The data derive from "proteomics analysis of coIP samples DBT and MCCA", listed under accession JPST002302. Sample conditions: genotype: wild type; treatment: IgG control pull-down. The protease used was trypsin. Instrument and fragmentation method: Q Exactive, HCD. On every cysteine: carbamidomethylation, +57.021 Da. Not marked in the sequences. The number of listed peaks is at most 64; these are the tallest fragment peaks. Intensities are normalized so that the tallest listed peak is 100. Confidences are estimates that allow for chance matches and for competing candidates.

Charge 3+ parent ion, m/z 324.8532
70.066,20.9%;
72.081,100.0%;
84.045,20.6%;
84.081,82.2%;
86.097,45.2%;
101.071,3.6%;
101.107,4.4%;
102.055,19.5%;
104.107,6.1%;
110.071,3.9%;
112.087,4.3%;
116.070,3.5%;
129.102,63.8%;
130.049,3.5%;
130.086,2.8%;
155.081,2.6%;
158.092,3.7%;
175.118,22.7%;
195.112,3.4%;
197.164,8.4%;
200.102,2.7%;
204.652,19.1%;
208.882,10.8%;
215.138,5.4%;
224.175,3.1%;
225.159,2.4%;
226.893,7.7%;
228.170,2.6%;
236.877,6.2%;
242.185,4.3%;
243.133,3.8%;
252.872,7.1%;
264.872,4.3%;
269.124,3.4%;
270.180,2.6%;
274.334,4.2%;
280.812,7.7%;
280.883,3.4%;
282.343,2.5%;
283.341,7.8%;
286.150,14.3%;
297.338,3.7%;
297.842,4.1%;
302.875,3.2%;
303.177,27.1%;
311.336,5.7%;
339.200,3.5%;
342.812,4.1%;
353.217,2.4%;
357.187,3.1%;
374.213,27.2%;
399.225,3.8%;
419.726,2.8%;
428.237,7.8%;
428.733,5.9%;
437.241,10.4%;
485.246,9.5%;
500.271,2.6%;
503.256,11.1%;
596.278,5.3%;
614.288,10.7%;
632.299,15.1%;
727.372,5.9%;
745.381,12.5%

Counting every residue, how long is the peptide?
8 residues.

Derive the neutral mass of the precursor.
Subtract 1.00728 from the m/z and multiply the result by 3: 971.538 Da.

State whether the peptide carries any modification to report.
No, there is none to report.

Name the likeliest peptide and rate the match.
VKLEEAQR
Conf.: almost certain

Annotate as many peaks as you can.
- 72.081: imm. V
- 84.045: imm. E-H2O
- 84.081: imm. K-NH3
- 86.097: imm. L/I
- 101.071: imm. Q
- 101.107: imm. K
- 102.055: imm. E
- 112.087: imm. R-NH3
- 158.092: y_1-NH3
- 175.118: y_1
- 200.102: internal-AQ
- 215.138: internal-LE-CO
- 228.170: b_2
- 242.185: internal-KL
- 243.133: internal-LE
- 286.150: y_2-NH3
- 303.177: y_2
- 357.187: y_3-NH3
- 374.213: y_3
- 428.237: y_7-H2O++
- 428.733: y_7-NH3++
- 437.241: y_7++
- 485.246: y_4-H2O
- 500.271: internal-KLEE
- 503.256: y_4
- 614.288: y_5-H2O
- 632.299: y_5
- 727.372: y_6-H2O
- 745.381: y_6